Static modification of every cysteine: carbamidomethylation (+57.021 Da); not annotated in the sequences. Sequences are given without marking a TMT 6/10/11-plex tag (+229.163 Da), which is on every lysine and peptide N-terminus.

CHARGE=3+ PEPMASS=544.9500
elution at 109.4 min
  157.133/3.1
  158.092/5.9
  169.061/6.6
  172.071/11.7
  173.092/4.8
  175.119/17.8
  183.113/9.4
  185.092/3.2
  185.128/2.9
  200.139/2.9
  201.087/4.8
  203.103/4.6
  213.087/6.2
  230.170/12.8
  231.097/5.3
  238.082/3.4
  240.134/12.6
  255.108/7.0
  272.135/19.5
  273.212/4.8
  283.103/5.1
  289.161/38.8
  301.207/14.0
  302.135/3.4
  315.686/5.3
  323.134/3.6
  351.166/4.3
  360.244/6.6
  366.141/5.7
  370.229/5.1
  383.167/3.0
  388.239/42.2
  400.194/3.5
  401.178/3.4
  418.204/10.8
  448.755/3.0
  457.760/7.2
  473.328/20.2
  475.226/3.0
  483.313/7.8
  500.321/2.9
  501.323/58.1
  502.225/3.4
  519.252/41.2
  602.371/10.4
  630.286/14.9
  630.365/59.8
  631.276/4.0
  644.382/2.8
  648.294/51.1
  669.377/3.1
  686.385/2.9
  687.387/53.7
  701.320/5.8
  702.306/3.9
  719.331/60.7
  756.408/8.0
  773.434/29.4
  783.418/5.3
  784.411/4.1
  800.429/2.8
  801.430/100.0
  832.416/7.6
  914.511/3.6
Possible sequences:
* ASLEGNLAETENR | 0.99
Calculated monoisotopic mass: 1631.8318 Da
Mass error: -2.2 ppm
From protein: Keratin, type I cytoskeletal 17 (KRT17, Q04695)
Position in protein: 322-334
Taxon: Homo sapiens
Order not fixed by the main ion series: none
Annotated peaks: 801.43 -> b6; 719.33 -> y6; 630.37 -> b4; 501.32 -> b3; 687.39 -> b5; 648.29 -> y5; 388.24 -> b2; 519.25 -> y4; 289.16 -> y2; 773.43 -> a6; 473.33 -> a3; 272.14 -> y2-NH3; 175.12 -> y1; 630.29 -> y5-H2O; 301.21 -> b1; 230.17 -> cleaved tag; 172.07 -> int. GN; 418.20 -> y3; 602.37 -> a4; 483.31 -> b3-H2O; 832.42 -> y7; 360.24 -> a2; 213.09 -> int. ET-H2O; 158.09 -> y1-NH3; 701.32 -> y6-H2O; 783.42 -> b6-H2O; 231.10 -> int. ET; 370.23 -> b2-H2O; 201.09 -> int. AE; 173.09 -> int. AE-CO; 273.21 -> a1; 203.10 -> int. ET-CO; 351.17 -> y6-H2O²⁺; 702.31 -> y6-NH3; 914.51 -> b7; 400.19 -> y3-H2O; 401.18 -> y3-NH3; 302.14 -> int. AET; 502.23 -> y4-NH3; 669.38 -> b5-H2O; 157.13 -> int. LA-CO; 185.13 -> int. LA

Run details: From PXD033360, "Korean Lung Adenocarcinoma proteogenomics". Sample from Homo sapiens. Experimental condition: material: lung tissue; clinical group: never-smoker lung adenocarcinoma without EGFR or ALK alteration; extract: tryptic peptides, high-pH reversed-phase fraction, global proteome; fraction: 10. The digest was prepared with trypsin. Mass spectrometer: Q Exactive. Fragmentation method: HCD.